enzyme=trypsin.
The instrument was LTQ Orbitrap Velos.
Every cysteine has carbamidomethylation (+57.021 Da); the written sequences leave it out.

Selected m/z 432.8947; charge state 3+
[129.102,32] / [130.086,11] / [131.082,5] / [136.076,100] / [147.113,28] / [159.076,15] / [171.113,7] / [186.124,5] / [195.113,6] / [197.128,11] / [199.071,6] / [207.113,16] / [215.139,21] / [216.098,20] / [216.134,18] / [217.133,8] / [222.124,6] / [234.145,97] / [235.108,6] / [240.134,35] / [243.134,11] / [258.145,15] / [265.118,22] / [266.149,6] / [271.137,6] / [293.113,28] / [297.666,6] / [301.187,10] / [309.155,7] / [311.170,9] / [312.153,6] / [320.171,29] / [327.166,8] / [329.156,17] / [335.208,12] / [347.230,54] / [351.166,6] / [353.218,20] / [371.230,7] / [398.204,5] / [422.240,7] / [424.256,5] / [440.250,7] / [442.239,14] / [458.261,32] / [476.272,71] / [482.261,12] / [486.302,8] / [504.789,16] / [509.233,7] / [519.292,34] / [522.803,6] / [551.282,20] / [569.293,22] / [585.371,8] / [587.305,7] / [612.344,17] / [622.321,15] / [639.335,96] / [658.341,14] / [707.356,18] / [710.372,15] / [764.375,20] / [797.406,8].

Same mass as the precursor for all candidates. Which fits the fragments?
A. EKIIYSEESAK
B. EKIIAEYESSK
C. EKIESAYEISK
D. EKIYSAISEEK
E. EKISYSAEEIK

(C)

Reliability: almost certain
Fragment assignments:
129.10 → y1-H2O
130.09 → y1-NH3
131.08 → internal-SA-CO
136.08 → Imm-Y
147.11 → y1
159.08 → internal-SA
207.11 → internal-AY-CO
215.14 → internal-IE-CO
216.13 → y2-H2O
234.15 → y2
235.11 → internal-AY
240.13 → b2-H2O
243.13 → internal-IE
258.15 → b2
265.12 → internal-YE-CO
293.11 → internal-YE
311.17 → y5-H2O^2
320.17 → y5^2
347.23 → y3
353.22 → b3-H2O
371.23 → b3
458.26 → y4-H2O
476.27 → y4
482.26 → b4-H2O
569.29 → b5-H2O
587.31 → b5
639.34 → y5
658.34 → b6
710.37 → y6
797.41 → y7